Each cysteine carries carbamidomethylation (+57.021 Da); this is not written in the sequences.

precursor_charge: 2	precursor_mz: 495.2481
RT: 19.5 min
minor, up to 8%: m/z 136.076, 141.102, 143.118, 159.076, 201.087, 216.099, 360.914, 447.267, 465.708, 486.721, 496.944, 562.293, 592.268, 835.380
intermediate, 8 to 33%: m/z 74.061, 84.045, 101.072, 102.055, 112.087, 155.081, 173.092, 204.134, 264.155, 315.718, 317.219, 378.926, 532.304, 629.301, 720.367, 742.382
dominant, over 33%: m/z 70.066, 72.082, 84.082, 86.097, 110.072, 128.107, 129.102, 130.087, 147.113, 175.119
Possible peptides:
* AEQESQIGK - 98%
Modified residues: none
Theoretical neutral mass: 988.4825 Da
Share of listed intensity explained: 53%
Bond coverage: 5 of 8
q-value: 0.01
Observed mass: 988.482 Da
Order taken from the database: A1-E2, Q3-E4, S5-Q6
Matched peaks:
immonium E-H2O	84.045
immonium K-NH3	84.082
immonium L/I	86.097
immonium Q	101.072
immonium E	102.055
y1-H2O	129.102
y1-NH3	130.087
y1	147.113
a2	173.092
b2	201.087
y2	204.134
y3	317.219
y5	532.304

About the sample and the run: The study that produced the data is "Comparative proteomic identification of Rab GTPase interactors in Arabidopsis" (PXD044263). The sample material stems from Arabidopsis thaliana. Conditions of this sample: strain: Col-0; material: roots; treatment: naphthyl acetic acid; dose: 5 µM; time: 3 days after treatment (17 days growth); medium: 0.3x Murashige and Skoog, 1% sucrose, liquid; extract: anti-GFP co-immunoprecipitation of crosslinked microsomes. The proteins underwent trypsin digestion. Spectra from Q Exactive.